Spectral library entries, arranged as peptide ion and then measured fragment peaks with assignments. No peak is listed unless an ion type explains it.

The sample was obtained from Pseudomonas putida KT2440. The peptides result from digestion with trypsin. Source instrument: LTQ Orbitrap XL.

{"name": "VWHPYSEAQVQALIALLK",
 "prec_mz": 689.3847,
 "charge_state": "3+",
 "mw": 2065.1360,
 "productMz": [147.113, 200.102, 228.135, 260.196, 298.212, 369.247, 373.279, 423.215, 444.318, 549.754, 557.400, 670.484, 741.521, 852.560, 869.580, 899.398, 970.438, 1098.505],
 "RelativeIntensity": [23.9, 19.5, 15.3, 8.3, 23.0, 14.4, 15.9, 58.0, 36.9, 15.7, 38.6, 55.5, 100.0, 26.3, 90.7, 44.9, 51.6, 90.0],
 "label": ["y1", "int(AQ)", "int(QV)", "y2", "int(ALI)", "int(ALIA)", "y3", "b3", "y4", "b9^2+", "y5", "y6", "y7", "y8-NH3", "y8", "b7", "b8", "b9"]}
Estimated probability: 99%